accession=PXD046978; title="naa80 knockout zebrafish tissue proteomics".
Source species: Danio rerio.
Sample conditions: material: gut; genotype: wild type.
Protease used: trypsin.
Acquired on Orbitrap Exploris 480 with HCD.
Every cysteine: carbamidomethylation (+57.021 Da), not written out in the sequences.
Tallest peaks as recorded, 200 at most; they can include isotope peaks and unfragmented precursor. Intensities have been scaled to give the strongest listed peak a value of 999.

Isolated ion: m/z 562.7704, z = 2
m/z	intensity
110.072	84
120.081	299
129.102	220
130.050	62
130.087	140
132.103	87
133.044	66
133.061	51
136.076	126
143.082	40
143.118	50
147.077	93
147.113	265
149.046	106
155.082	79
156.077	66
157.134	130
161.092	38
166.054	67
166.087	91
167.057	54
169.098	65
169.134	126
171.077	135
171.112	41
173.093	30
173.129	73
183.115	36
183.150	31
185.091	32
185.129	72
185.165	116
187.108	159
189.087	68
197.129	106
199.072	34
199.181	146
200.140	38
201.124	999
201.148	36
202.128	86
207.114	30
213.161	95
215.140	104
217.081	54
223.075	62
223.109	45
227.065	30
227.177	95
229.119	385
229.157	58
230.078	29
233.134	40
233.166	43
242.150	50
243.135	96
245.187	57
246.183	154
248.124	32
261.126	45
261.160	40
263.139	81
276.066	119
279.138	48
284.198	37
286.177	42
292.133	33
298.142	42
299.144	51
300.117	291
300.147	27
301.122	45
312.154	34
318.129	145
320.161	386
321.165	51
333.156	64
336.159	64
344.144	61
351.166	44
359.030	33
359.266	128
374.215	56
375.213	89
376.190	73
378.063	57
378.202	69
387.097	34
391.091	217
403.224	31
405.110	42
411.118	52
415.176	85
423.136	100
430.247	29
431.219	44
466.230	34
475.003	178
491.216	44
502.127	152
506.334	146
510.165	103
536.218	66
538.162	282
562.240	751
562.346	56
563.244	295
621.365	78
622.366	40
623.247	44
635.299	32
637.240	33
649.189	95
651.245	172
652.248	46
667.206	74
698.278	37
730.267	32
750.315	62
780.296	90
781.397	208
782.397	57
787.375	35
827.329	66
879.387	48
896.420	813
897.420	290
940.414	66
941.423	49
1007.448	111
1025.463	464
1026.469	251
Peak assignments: 120.081 [F immonium], 129.102 [y1-H2O], 130.087 [y1-NH3], 133.044 [C(cam) immonium], 147.113 [y1], 201.124 [a2], 202.128 [a2 13C], 229.119 [b2], 229.157 [y2-NH3], 246.183 [y2], 344.144 [b3], 359.266 [y3], 376.190 [internal DFL], 387.097 [internal EDC-H2O], 391.091 [internal DCD], 405.110 [internal EDC], 423.136 [internal CDF], 506.334 [y4], 536.218 [internal CDFL], 538.162 [internal DCDF], 621.365 [y5], 622.366 [y5 13C], 781.397 [y6], 782.397 [y6 13C], 879.387 [y7-NH3], 896.420 [y7], 897.420 [y7 13C], 1007.448 [y8-H2O], 1025.463 [y8], 1026.469 [y8 13C]
Sequence: VEDCDFLVK [99%]
Modified residues: only the fixed ones; Molecular formula: C49H77N11O17S; Theoretical neutral mass: 1123.5220 Da; Matched intensity: 43%; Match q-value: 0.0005; Termini: one end was not made by the enzyme; Residues the ladder does not order: none